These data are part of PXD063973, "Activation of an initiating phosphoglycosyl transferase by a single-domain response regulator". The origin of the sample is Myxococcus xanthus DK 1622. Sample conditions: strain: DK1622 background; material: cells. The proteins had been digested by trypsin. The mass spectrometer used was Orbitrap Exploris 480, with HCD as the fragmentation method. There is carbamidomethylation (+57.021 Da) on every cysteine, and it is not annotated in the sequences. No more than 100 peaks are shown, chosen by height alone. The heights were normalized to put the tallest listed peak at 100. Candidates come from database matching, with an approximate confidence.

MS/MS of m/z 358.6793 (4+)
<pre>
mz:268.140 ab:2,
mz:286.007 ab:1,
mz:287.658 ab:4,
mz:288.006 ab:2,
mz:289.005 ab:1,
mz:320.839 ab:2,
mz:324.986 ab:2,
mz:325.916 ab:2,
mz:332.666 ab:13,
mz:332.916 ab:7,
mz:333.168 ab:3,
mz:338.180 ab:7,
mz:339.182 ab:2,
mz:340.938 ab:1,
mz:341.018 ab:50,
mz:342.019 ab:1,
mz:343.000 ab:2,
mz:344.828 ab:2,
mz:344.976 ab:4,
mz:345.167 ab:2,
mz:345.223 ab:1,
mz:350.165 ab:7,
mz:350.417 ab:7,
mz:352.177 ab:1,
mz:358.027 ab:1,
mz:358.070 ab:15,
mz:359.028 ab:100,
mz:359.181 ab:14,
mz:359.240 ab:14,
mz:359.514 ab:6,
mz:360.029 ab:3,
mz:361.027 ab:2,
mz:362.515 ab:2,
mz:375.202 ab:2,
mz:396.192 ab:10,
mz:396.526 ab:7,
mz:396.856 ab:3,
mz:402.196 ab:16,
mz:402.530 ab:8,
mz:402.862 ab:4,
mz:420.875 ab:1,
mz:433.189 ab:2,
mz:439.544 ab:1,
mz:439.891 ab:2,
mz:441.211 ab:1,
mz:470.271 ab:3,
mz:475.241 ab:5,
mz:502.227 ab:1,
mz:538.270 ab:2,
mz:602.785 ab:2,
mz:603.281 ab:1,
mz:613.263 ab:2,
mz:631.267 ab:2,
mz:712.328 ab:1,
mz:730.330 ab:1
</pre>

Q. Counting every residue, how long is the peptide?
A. Number of residues: 11.

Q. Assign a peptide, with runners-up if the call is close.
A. NLEDRTEVHYR
Confidence in the match: 0.99

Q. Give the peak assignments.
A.
y9^3	402.196
y9^3+i	402.530
y2	338.180
y3	475.241
y4^2	287.658
y9^3+2i	402.862
y9^2	602.785
y8^2	538.270
y10^3	439.891
y7^3	320.839
y2+i	339.182
y9^2+i	603.281
b6-NH3	712.328
y5^2	352.177
int. EDRT	502.227

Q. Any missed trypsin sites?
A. Cleavage did not occur after R5; the total is 1.

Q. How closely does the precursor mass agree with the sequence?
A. Theory gives m/z 358.6798; the error is then -1.5 ppm.